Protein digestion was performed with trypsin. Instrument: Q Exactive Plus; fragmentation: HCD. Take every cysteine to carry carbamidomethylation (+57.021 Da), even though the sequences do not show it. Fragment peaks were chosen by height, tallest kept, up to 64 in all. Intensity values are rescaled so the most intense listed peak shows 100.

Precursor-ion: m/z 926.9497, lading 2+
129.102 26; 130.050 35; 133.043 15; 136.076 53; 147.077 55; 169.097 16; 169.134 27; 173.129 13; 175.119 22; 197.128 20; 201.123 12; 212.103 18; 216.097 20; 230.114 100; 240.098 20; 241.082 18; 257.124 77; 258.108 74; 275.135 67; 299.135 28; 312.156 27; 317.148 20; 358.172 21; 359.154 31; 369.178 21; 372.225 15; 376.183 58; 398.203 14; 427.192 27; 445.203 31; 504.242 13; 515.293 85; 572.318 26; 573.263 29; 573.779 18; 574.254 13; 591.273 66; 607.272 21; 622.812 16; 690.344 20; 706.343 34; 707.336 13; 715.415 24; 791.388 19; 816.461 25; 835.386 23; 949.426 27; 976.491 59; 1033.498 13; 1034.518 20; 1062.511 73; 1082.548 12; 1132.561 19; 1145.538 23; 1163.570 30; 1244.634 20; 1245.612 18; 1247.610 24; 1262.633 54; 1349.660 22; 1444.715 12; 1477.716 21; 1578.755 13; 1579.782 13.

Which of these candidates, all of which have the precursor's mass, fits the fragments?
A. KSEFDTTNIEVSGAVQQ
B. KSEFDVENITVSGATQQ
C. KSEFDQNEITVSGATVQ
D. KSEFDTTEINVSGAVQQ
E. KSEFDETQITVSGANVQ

Chosen: B (KSEFDVENITVSGATQQ).

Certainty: confident, 99%
Fragment assignments: y1 = 147.077 | y2 = 275.135 | y3 = 376.183 | y5 = 504.242 | y6 = 591.273 | y7 = 690.344 | y8 = 791.388 | b5 = 607.272 | b6 = 706.343 | b7 = 835.386 | b8 = 949.426 | b9 = 1062.511 | b10 = 1163.570 | b11 = 1262.633 | b12 = 1349.660 | b14 = 1477.716 | b15 = 1578.755 | y1-NH3 = 130.050 | y2-H2O = 257.124 | y2-NH3 = 258.108 | y3-H2O = 358.172 | y3-NH3 = 359.154 | y6-H2O = 573.263 | y6-NH3 = 574.254 | b10-H2O = 1145.538 | b11-NH3 = 1245.612 | b11-H2O(2+) = 622.812 | a9 = 1034.518 | internal TV-CO = 173.129 | internal TV = 201.123 | internal TQ-H2O = 212.103 | internal SGA = 216.097 | internal TQ = 230.114 | internal SGAT = 317.148